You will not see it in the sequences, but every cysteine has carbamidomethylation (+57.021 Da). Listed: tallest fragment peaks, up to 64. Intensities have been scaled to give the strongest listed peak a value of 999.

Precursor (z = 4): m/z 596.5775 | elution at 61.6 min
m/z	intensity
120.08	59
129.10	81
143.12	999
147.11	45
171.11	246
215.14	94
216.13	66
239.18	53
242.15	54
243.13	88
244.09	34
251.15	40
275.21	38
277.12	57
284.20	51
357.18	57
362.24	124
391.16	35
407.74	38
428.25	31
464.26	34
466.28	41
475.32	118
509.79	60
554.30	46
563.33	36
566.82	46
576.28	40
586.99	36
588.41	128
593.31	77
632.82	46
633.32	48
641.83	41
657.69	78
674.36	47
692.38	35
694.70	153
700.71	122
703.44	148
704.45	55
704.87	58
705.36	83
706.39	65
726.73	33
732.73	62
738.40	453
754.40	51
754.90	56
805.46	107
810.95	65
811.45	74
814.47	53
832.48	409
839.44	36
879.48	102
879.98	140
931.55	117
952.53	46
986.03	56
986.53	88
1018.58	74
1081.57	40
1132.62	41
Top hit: GLLQN[+0.9840]VHLVFENSVEDILSKK [0.45]; alternatively GLLQ[+0.9840]NVHLVFENSVEDILSKK [0.40]; alternatively GLLQNVHLVFENSVEDILSKK as its M+1 isotope [0.10]
Species: Homo sapiens
Precursor neutral mass: 2382.281 Da
Annotation for the first candidate:
a2: 143.12
y19^3+: 738.40
y7: 832.48
b2: 171.11
y6: 703.44
y15^2+ 13C: 879.98
y5: 588.41
y3: 362.24
y18^3+: 700.71
y4: 475.32
y8: 931.55
y15^2+: 879.48
y17^2+: 986.53
y1-H2O: 129.10
y14^2+ 13C: 811.45
y9: 1018.58
SK internal: 216.13
y14^2+: 810.95
y9^2+: 509.79
imm F: 120.08
y12^2+: 704.87
FE internal: 277.12
LQN[+0.9840] internal: 357.18
y13^2+ 13C: 754.90
LQ internal: 242.15
y7-H2O: 814.47
b3: 284.20
y13^2+: 754.40
b12-H2O^2+: 674.36
y10^2+: 566.82
y1: 147.11
y8^2+: 466.28
y10: 1132.62
HL internal: 251.15
y2: 275.21
y7-H2O^2+: 407.74
FEN internal: 391.16
QN[+0.9840] internal: 244.09

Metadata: Organism(s): Homo sapiens. Proteins were digested with trypsin. Precursor fragmentation: HCD.